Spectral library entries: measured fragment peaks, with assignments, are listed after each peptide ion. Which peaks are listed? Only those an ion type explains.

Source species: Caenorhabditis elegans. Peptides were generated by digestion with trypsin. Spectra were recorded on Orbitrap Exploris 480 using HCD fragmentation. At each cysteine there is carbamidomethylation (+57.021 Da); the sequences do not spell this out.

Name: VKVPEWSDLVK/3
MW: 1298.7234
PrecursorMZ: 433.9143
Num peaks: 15
129.101 100 y1-H2O
130.086 22 y1-NH3
147.112 44 y1
159.091 95 imm W
228.169 31 b2
246.180 22 y2
316.150 26 int. SDL
327.238 18 b3
359.264 36 y3
454.261 13 int. KVPE
487.251 15 y8++
553.329 16 b5
561.319 58 y5
747.399 23 y6
973.496 14 y8
Confidence: 0.99

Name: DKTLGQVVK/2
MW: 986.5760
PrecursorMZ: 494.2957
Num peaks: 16
129.102 100 y1-H2O
130.086 15 y1-NH3
147.112 30 y1
226.118 30 b2-H2O
244.129 17 b2
246.181 10 y2
327.165 6 b3-H2O
345.174 8 b3
436.783 7 y8++
485.291 13 prec-H2O++
485.784 9 prec-NH3++
530.327 21 y5
643.422 21 y6
726.442 7 y7-H2O
742.404 6 b7
744.461 55 y7
Confidence: 0.99

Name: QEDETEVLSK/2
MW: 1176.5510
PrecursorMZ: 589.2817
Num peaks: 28
129.102 18 y1-H2O
130.086 9 y1-NH3
147.112 21 y1
213.086 19 int. ET-H2O
216.133 10 y2-H2O
217.081 7 int. ED-CO
230.112 15 a2
231.096 8 int. ET
234.144 62 y2
240.096 8 b2-H2O
241.080 25 b2-NH3
245.075 21 int. ED
258.107 11 b2
347.227 38 y3
356.107 19 b3-NH3
446.295 21 y4
451.723 7 y8-H2O++
575.338 15 y5
580.274 100 prec-H2O++
586.198 8 b5-NH3
676.385 45 y6
714.252 16 b6-H2O
787.412 7 y7-H2O
805.424 13 y7
813.322 25 b7-H2O
920.452 31 y8
926.407 11 b8-H2O
1049.495 9 y9
Confidence: 0.99

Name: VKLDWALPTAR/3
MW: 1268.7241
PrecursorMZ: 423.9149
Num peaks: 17
157.133 5 int. AL-CO
159.091 8 imm W
175.118 12 y1
185.128 3 int. AL
222.631 33 y4++
246.156 4 y2
279.173 2 y5++
330.175 3 y3-NH3
347.203 11 y3
373.147 4 int. DWA
415.196 6 int. LDW
426.243 4 y4-H2O
444.254 100 y4
456.280 4 b4
486.231 8 int. LDWA
557.337 9 y5
713.396 20 b6
Confidence: 0.99

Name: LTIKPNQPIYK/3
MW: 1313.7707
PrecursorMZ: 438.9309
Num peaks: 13
129.102 100 y1-H2O
130.086 6 y1-NH3
136.075 10 imm Y
147.112 10 y1
187.143 38 a2
215.138 17 b2
310.176 12 y2
430.235 6 y7++
494.282 24 y8++
520.312 19 y4
601.346 15 y10++
859.461 60 y7
987.554 8 y8
Confidence: 0.99